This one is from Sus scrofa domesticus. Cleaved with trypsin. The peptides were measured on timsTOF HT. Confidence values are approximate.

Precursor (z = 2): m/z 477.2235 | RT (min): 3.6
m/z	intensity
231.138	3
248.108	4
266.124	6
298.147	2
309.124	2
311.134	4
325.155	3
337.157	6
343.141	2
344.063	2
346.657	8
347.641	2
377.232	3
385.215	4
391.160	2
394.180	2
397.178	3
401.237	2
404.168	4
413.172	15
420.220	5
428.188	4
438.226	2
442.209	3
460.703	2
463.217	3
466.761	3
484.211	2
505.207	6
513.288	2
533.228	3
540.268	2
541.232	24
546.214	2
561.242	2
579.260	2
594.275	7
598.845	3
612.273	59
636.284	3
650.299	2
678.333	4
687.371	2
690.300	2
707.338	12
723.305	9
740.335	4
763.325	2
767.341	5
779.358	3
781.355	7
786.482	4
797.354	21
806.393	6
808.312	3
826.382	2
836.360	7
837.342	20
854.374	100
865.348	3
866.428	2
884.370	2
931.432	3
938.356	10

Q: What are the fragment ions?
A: 413.172 y4, 484.211 y5 +A, 541.232 y6 +G, 612.273 y7 +A, 740.335 y8 +Q, 797.354 y9 +G, 854.374 y10 +G, 678.333 b8, 806.393 b10 +GA, 723.305 y8-17, 779.358 y9-18, 836.360 y10-18, 837.342 y10-17, 325.155 b4-17, 266.124 internal-GAH

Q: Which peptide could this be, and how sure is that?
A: VGGQAGAHGAE
Probability: 99%

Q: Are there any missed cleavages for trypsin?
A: Missed cleavages: none.

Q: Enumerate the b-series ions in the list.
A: b8 and b10.

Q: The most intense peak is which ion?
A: m/z 854.374 is y10: the last 10 residues (GGQAGAHGAE), charge 1+.

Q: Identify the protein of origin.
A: Hemoglobin subunit alpha (HBA, P01965), residues 17 to 27 (not unique: other genes encoding it, 1).